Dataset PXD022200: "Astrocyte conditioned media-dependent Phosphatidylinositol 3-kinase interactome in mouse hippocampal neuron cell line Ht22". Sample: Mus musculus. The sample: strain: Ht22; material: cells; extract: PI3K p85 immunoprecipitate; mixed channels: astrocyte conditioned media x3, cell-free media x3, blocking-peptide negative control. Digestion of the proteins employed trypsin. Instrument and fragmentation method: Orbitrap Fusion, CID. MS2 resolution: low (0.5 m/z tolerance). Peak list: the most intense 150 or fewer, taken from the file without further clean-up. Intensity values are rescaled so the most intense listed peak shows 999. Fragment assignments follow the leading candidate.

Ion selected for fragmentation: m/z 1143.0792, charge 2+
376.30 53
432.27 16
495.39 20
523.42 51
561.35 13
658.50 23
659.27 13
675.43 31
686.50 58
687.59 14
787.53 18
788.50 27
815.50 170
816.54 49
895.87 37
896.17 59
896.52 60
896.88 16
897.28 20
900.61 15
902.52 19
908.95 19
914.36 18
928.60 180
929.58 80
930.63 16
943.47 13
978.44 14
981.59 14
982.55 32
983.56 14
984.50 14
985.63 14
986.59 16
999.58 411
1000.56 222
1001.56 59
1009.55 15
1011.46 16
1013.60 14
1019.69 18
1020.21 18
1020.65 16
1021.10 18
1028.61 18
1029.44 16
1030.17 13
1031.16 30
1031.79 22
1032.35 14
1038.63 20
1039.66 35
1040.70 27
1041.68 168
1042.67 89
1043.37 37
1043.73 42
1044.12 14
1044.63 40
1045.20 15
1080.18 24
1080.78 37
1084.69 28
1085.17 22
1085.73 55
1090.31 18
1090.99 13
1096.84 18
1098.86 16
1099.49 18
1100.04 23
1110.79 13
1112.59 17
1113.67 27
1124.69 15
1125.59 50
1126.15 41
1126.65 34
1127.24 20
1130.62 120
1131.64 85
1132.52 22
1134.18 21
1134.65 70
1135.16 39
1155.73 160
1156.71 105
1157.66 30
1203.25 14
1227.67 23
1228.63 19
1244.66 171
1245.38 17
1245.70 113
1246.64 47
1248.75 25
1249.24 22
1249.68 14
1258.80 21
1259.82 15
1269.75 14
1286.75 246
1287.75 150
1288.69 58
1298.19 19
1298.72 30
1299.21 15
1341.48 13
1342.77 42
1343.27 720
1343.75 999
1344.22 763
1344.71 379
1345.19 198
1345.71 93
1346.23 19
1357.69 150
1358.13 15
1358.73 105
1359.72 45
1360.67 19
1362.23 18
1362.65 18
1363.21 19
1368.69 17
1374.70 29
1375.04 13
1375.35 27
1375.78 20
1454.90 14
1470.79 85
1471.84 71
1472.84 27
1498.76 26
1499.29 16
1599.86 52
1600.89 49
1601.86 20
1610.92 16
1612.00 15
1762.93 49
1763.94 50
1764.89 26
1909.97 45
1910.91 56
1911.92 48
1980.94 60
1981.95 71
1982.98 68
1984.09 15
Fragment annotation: 675.43 = y5+ | 788.50 = y6+ | 999.58 = y8+ | 1130.62 = y9+ | 1244.66 = y10+ | 1357.69 = y11+ | 1470.79 = y12+ | 1599.86 = y13+ | 1762.93 = y14+ | 1909.97 = y15+ | 376.30 = b1+ | 523.42 = b2+ | 686.50 = b3+ | 815.50 = b4+ | 928.60 = b5+ | 1041.68 = b6+ | 1155.73 = b7+ | 1286.75 = b8+ | 982.55 = y8-NH3+ | 1113.67 = y9-NH3+ | 1227.67 = y10-NH3+ | 658.50 = a3+ | 1258.80 = a8+ | 1134.18 = prec-H2O++ | 687.59 = b3+ isotope | 816.54 = b4+ isotope | 929.58 = b5+ isotope | 983.56 = y8-NH3+ isotope | 1000.56 = y8+ isotope | 1042.67 = b6+ isotope | 1131.64 = y9+ isotope | 1156.71 = b7+ isotope | 1228.63 = y10-NH3+ isotope | 1287.75 = b8+ isotope | 1471.84 = y12+ isotope | 1600.89 = y13+ isotope | 1763.94 = y14+ isotope | 1910.91 = y15+ isotope
Proposed peptide: (itraq8)-AFYEILNMPNLNEEQR (near certain)
Mods: an iTRAQ 8-plex tag on the N-terminus
Chemical formula: C94[13C]7H157N26[15N]O31S
Theoretical neutral mass: 2284.1465 Da
Share of listed intensity explained: 36%
Bonds covered: 10 of 15
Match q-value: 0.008
Peptide ends: one end was not made by the enzyme
Order not fixed by the main ion series: P9-N10, N12-R16